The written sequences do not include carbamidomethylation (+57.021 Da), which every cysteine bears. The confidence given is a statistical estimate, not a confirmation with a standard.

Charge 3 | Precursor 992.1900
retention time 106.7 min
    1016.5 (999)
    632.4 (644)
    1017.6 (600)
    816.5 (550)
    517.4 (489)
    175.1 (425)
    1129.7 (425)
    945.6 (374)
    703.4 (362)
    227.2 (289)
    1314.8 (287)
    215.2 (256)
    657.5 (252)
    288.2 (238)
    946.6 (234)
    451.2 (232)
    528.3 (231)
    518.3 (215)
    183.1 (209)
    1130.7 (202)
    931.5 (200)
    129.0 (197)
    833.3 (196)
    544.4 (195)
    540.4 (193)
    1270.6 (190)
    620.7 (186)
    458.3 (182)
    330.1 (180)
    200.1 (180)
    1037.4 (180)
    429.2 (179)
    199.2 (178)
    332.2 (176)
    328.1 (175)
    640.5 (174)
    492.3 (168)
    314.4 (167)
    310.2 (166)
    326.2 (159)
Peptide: LLTFTVVGAGPTGVEM[Oxidation]AGQIAELADQTLR
P(correct): 90%
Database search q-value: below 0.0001
Protein match: NADH:ubiquinone reductase (non-electrogenic) (ndh, A0QYD6)
Residues: 167-195
Precursor neutral mass: 2973.548 Da
Order not shown by the fragments: F4-A9, G10-A17, G18-Q19, Q26-T27
Ion assignments:
mz,ion
175.1,y1
199.2,a2
227.2,b2
288.2,y2
310.2,b3-18
328.1,b3
517.4,y4
518.3,y4 iso1
632.4,y5
657.5,b14^2 or b6-18
703.4,y6
816.5,y7
945.6,y8
946.6,y8 iso1
1016.5,y9
1017.6,y9 iso1
1037.4,y20^2
1129.7,y10
1130.7,y10 iso1
1314.8,y12

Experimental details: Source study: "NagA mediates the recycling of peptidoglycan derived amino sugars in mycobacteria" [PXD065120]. The sample comes from Mycolicibacterium smegmatis. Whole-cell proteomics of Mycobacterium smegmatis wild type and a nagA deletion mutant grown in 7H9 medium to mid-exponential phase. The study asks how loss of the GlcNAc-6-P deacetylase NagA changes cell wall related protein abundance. Conditions of this sample: material: whole cells; medium: Middlebrook 7H9; time: mid-exponential phase (OD600 0.8); genotype: wild type. The protease here was trypsin. The peptides were measured on Orbitrap Fusion. Fragment masses are of low resolution, good to about 0.5 m/z.